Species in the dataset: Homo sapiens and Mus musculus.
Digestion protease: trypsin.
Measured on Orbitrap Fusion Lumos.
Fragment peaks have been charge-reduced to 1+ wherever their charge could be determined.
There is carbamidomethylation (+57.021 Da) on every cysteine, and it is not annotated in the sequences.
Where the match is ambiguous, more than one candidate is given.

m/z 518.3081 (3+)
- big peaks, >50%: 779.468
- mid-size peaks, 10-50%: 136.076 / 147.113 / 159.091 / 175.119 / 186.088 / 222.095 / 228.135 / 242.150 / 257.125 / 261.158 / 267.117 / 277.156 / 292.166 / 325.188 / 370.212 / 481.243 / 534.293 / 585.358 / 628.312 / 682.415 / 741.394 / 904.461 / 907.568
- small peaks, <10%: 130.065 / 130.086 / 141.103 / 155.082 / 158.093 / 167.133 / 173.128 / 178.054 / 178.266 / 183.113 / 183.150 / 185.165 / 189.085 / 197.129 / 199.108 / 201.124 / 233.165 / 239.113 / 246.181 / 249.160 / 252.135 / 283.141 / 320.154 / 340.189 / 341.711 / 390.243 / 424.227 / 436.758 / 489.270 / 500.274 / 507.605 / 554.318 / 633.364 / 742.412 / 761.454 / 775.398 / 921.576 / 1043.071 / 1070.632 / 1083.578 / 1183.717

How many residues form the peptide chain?
Residues: 14.

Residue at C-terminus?
That is lysine (K).

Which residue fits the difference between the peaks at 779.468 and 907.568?
Gap of 128.100 observed, consistent with residue mass 128.095 for lysine (K).

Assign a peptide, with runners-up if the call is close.
INAAIYKPPPLEVK [0.99]

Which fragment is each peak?
779.468: y7, 682.415: y6, 136.076: immonium Y, 292.166: internal PPP, 147.113: y1, 257.125: internal NAA, 228.135: b2, 585.358: y5, 370.212: b4, 534.293: internal PPPLE, 907.568: y8, 1070.632: y9, 246.181: y2, 341.711: y6(2+), 633.364: internal PPPLEV, 1183.717: y10, 130.086: y1-NH3, 761.454: y7-H2O, 340.189: internal PLE, 390.243: y7(2+)

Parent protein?
Unconventional myosin-VIIa (Myo7a, P97479, Mus musculus), residues 414 to 427.

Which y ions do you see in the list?
y1, y2, y5, y6, y7, y8, y9 and y10.

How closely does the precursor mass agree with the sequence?
Error 0.0 ppm vs. calculated m/z 518.3081.

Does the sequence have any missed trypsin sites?
Count: 0.